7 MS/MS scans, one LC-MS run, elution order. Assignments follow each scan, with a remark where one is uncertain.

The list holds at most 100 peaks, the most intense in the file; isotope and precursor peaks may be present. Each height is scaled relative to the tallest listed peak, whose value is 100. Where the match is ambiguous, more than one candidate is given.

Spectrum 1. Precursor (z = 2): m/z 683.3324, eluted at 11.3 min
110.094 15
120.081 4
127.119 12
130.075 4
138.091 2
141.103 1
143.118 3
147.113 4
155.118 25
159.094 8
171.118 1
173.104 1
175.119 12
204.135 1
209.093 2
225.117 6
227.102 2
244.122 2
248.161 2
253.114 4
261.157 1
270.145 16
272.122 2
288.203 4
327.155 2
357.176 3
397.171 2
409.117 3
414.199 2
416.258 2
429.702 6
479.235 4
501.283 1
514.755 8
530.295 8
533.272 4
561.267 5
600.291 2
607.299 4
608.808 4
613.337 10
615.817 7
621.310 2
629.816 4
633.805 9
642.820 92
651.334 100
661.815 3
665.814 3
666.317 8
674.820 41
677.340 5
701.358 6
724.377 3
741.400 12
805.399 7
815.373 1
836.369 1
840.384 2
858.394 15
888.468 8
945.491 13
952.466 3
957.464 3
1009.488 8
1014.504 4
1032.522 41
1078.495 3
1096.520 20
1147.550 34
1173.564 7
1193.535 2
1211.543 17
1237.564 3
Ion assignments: 175.119 [y1] | 288.203 [y2] | 416.258 [y3] | 677.340 [y5] | 805.399 [y6] | 952.466 [y7] | 1009.488 [y8] | 1096.520 [y9] | 1211.543 [y10] | 155.118 [b1] | 270.145 [b2] | 357.176 [b3] | 414.199 [b4] | 561.267 [b5] | 836.369 [b7] | 741.400 [y6-CH4SO] | 888.468 [y7-CH4SO] | 945.491 [y8-CH4SO] | 1032.522 [y9-CH4SO] | 1147.550 [y10-CH4SO] | 1193.535 [y10-H2O] | 397.171 [b4-NH3] | 533.272 [a5] | 651.334 [p-CH4SO++] | 674.820 [p-NH3++] | 120.081 [immonium F]
Top hit: (+26)-KDSGFQM(ox)NQLR
ID confidence: strong
Calculated monoisotopic mass: 1364.6507 Da
Error: -0.3 ppm
Bond coverage: 10 of 10
Protein match: Serotransferrin (TF, P02787)

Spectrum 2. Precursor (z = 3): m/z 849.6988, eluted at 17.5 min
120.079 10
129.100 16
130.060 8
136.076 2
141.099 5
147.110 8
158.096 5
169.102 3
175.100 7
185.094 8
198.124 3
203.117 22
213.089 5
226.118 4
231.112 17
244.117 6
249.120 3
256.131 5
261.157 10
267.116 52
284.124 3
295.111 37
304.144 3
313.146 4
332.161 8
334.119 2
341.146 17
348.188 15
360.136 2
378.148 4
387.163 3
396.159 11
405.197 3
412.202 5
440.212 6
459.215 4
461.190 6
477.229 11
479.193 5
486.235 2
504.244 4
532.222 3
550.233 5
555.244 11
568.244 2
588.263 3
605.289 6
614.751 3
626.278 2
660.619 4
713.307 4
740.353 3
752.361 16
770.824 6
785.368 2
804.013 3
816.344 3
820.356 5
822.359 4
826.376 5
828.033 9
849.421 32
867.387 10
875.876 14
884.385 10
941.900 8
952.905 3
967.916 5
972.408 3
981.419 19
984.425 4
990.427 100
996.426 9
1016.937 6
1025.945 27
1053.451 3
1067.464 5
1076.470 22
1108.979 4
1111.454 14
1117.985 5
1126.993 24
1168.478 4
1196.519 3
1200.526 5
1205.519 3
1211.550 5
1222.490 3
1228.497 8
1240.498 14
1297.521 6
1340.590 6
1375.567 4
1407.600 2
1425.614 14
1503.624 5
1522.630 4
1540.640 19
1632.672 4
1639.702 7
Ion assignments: 261.157 [y2] | 348.188 [y3] | 477.229 [y4] | 605.289 [y5] | 752.361 [y6] | 867.387 [y7] | 996.426 [y8] | 1111.454 [y9] | 1240.498 [y10] | 1425.614 [y11] | 713.307 [y11++] | 1540.640 [y12] | 770.824 [y12++] | 1639.702 [y13] | 820.356 [y13++] | 884.385 [y14++] | 941.900 [y15++] | 990.427 [y16++] | 1025.945 [y17++] | 1076.470 [y18++] | 1126.993 [y19++] | 1200.526 [y20++] | 295.111 [b2] | 396.159 [b3] | 568.244 [b5] | 459.215 [y4-H2O] | 588.263 [y5-NH3] | 1222.490 [y10-H2O] | 1407.600 [y11-H2O] | 1522.630 [y12-H2O] | 875.876 [y14-NH3++] | 981.419 [y16-H2O++] | 1016.937 [y17-H2O++] | 1067.464 [y18-H2O++] | 1117.985 [y19-H2O++] | 231.112 [b2-CH4SO] | 332.161 [b3-CH4SO] | 378.148 [b3-H2O] | 479.193 [b4-H2O] | 504.244 [b5-CH4SO] | 550.233 [b5-H2O] | 267.116 [a2] | 284.124 [int(APD)] | 341.146 [int(PDQ)] | 440.212 [int(PDQV)] | 555.244 [int(PDQVD)] | 740.353 [int(PDQVDK(cam))] | 120.079 [immonium F]
Top hit: M(ox)FTTAPDQVDK(cam)EDEDFQESNK
ID confidence: moderate

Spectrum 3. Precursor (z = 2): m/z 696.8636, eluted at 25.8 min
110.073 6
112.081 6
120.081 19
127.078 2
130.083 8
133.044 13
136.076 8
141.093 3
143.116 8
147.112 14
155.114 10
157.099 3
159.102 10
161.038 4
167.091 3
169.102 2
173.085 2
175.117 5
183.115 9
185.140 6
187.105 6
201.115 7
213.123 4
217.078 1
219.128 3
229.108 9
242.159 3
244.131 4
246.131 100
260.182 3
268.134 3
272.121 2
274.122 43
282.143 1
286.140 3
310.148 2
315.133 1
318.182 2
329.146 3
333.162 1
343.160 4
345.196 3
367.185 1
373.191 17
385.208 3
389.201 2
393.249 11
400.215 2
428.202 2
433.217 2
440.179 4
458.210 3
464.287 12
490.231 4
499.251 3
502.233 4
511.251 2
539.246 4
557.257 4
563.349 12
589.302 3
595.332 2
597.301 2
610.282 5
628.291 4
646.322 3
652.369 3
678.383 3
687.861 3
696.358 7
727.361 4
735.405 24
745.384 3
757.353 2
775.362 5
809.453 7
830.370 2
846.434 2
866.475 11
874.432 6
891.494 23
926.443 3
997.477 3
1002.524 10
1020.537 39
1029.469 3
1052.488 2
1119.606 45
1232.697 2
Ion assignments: 147.112 [y1] | 393.249 [y3] | 464.287 [y4] | 678.383 [y6] | 735.405 [y7] | 891.494 [y8] | 1020.537 [y9] | 1119.606 [y10] | 1232.697 [y11] | 274.122 [b2] | 373.191 [b3] | 502.233 [b4] | 830.370 [b7] | 1002.524 [y9-H2O] | 133.044 [a1] | 246.131 [a2] | 345.196 [a3] | 687.861 [p-H2O++] | 286.140 [int(EK(fo))] | 318.182 [int(VAF)] | 329.146 [int(K(fo)GD)] | 343.160 [int(EK(fo)G)] | 385.208 [int(VEK(fo))] | 120.081 [immonium F]
Top hit: C(cam)LVEK(fo)GDVAFVK
ID confidence: strong
Chemical formula: C62H101N15O19S
Calculated monoisotopic mass: 1391.7119 Da
Error: +0.5 ppm
Bond coverage: 10 of 11

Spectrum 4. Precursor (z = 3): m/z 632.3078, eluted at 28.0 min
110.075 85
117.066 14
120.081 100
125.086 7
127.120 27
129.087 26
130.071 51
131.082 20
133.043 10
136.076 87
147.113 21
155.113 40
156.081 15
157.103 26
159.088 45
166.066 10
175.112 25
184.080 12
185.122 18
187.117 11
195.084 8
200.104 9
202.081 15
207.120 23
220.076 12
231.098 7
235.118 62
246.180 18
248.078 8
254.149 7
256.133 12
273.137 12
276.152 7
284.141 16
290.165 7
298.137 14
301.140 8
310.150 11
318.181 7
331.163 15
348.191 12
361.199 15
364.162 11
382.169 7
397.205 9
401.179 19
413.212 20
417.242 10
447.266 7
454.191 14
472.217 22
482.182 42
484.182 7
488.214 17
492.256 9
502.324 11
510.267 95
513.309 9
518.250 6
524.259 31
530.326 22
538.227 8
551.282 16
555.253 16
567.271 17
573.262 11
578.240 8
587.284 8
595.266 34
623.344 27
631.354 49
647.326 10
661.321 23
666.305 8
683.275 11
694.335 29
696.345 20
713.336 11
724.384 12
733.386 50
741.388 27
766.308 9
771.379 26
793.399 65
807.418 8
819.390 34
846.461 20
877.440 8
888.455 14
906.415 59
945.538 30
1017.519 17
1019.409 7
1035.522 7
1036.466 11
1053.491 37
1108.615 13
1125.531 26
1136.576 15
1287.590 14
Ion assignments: 147.113 [y1] | 276.152 [y2] | 413.212 [y3] | 510.267 [y4] | 696.345 [y5] | 793.399 [y6] | 397.205 [y6++] | 1035.522 [y8] | 1136.576 [y9] | 202.081 [b2] | 401.179 [b4] | 472.217 [b5] | 573.262 [b6] | 492.256 [y4-H2O] | 888.455 [y7-H2O] | 1017.519 [y8-H2O] | 555.253 [b6-H2O] | 117.066 [a1]
Top hit: (cam)-SGAQATWTELPWPHEK
ID confidence: moderate

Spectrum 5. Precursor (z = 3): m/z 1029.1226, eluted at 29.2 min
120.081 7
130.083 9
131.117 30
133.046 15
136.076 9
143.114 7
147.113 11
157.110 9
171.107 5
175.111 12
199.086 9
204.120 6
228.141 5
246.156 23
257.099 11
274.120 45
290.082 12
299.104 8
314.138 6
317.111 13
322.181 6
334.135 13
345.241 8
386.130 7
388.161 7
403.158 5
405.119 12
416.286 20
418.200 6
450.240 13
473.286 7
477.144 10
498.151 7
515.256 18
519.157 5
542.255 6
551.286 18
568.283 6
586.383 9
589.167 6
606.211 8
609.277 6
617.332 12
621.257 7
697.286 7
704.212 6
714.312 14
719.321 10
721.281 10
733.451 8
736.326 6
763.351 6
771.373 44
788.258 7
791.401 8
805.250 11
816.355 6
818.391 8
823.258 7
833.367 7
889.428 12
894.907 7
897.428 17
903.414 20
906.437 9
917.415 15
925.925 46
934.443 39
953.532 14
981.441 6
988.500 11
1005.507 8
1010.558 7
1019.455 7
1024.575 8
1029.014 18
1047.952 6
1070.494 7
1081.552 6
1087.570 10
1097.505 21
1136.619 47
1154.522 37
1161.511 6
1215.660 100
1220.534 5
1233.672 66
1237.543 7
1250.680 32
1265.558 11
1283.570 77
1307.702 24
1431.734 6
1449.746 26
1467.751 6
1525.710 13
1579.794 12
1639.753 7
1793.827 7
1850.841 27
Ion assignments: 322.181 [y2] | 450.240 [y4] | 551.286 [y5] | 771.373 [y7] | 934.443 [y8] | 1097.505 [y9] | 1154.522 [y10] | 1283.570 [y11] | 1525.710 [y12] | 763.351 [y12++] | 1639.753 [y13] | 1850.841 [y15] | 925.925 [y15++] | 274.120 [b2] | 719.321 [b7] | 833.367 [b8] | 157.110 [y1-H2O] | 917.415 [y8-NH3] | 1265.558 [y11-H2O] | 981.441 [y16-H2O++] | 120.081 [immonium F] | 136.076 [immonium Y]
Top hit: LC(cam)MGSGLNLC(cam)EPNNK(glut)EGYYGYTGAFR
ID confidence: strong
Chemical formula: C133H197N35O44S3
Calculated monoisotopic mass: 3084.3416 Da
Error: +1.4 ppm
Bond coverage: 14 of 25
Protein match: Serotransferrin (TF, P02787)

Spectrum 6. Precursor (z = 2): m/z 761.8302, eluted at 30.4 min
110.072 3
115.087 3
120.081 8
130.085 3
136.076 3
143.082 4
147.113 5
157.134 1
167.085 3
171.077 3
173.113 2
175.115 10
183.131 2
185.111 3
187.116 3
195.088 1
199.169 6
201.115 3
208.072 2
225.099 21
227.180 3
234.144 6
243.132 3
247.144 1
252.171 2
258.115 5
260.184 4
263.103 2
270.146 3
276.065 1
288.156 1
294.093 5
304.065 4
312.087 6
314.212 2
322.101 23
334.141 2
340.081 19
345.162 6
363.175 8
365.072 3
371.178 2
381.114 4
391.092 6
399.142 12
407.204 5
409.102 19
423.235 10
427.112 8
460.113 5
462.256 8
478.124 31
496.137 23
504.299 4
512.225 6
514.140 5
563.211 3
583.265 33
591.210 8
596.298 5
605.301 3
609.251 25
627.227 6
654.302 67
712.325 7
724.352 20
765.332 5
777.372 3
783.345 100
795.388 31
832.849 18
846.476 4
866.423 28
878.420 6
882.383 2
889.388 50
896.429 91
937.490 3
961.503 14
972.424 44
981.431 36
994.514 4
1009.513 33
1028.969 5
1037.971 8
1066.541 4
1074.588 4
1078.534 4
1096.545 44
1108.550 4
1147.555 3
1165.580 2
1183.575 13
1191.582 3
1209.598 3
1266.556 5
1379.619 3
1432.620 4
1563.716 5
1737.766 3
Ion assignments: 423.235 [y3] | 583.265 [y4] | 654.302 [y5] | 783.345 [y6] | 896.429 [y7] | 1009.513 [y8] | 1096.545 [y9] | 1183.575 [y10] | 340.081 [b3] | 427.112 [b4] | 514.140 [b5] | 627.227 [b6] | 765.332 [y6-H2O] | 878.420 [y7-H2O] | 1078.534 [y9-H2O] | 409.102 [b4-H2O] | 496.137 [b5-H2O] | 312.087 [a3] | 243.132 [int(LE)] | 270.146 [int(SSL-H2O)] | 288.156 [int(SSL)] | 120.081 [immonium F]
Top hit: C(triox)STSSLLEAC(cam)TFR
ID confidence: moderate

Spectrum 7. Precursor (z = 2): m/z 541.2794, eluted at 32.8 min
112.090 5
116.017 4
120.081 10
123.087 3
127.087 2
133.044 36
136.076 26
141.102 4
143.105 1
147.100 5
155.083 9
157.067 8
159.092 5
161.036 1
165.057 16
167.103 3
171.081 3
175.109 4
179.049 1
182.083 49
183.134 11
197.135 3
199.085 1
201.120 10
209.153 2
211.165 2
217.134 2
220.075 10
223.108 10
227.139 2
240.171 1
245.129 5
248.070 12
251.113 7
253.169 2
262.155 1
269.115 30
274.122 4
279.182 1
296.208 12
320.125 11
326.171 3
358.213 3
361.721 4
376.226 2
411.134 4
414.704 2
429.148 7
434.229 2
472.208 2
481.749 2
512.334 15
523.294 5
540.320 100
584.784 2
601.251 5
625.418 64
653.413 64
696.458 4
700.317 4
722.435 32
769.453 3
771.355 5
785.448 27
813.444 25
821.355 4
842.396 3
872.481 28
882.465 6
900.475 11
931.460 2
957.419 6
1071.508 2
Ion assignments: 182.083 [y1] | 269.115 [y2] | 429.148 [y3] | 296.208 [b2] | 653.413 [b5] | 813.444 [b6] | 900.475 [b7] | 411.134 [y3-H2O] | 279.182 [b2-NH3] | 262.155 [b4-NH3++] | 882.465 [b7-H2O] | 625.418 [a5] | 785.448 [a6] | 872.481 [a7] | 358.213 [int(LPF)] | 120.081 [immonium F] | 133.044 [immonium C(cam)] | 136.076 [immonium Y]
Top hit: (+26)-RLPFIC(cam)SY
ID confidence: moderate

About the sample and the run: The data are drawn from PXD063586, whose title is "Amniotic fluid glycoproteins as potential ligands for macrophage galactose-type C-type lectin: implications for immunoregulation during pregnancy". Material from Homo sapiens was analysed. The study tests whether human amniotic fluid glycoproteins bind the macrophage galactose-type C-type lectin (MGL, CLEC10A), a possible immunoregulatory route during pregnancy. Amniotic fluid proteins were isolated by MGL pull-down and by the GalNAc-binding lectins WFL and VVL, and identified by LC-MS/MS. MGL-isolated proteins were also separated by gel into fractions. Lectin (MGL, WFL, VVL) pull-down from amniotic fluid; TCEP reduction, MMTS alkylation, trypsin digestion; Evosep One with PepSep C18 column (44 or 88 min gradient); Orbitrap Exploris 480, positive mode, DDA top 40, HCD. Sample conditions: material: amniotic fluid. The protein sample was treated with trypsin for digestion. Mass spectrometer used: Orbitrap Exploris 480.